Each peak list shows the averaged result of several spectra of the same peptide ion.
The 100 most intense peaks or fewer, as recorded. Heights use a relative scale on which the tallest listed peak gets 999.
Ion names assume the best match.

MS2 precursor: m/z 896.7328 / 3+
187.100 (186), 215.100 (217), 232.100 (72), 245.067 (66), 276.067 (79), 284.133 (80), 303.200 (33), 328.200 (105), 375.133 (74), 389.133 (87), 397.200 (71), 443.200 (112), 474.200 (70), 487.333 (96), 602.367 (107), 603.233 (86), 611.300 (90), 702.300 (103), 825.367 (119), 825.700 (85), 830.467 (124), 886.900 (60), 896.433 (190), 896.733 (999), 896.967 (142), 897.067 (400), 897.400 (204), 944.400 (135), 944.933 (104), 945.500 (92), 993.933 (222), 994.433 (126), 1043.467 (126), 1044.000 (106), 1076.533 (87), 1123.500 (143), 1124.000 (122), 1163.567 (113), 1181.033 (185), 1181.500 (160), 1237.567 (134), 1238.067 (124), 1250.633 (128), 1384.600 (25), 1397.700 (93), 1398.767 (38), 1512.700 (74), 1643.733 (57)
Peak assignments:
  487.333 y4
  602.367 y5
  830.467 y7
  945.500 y8
  1076.533 y9
  1163.567 y10
  1250.633 y11
  1397.700 y12
  1512.700 y13
  1643.733 y14
  886.900 y15++
  944.400 y16++
  993.933 y17++
  1043.467 y18++
  1123.500 y19++
  1181.033 y20++
  1237.567 y21++
  825.367 y21+++
  215.100 b2
  443.200 b4
  603.233 b5
  702.300 b6
  187.100 a2
  896.733 precursor+++
  276.067 internal-DC(+57.02)
  375.133 internal-DC(+57.02)V
  474.200 internal-DC(+57.02)VV
  825.700 y21+++ M+1
  897.067 precursor+++ M+1
  897.400 precursor+++ M+2
  994.433 y17++ M+1
  1124.000 y19++ M+1
  1238.067 y21++ M+1
Best candidate: DVLDC(+57.02)VVDEMDFSSMDLDDALRK, probability 0.99
Modifications: carbamidomethylation on C5
Molecular formula: C111H178N28O43S3
Share of listed intensity explained: 79%
Bonds covered: 17 of 22

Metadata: Sample organism: Rattus norvegicus. Precursors were fragmented using CID.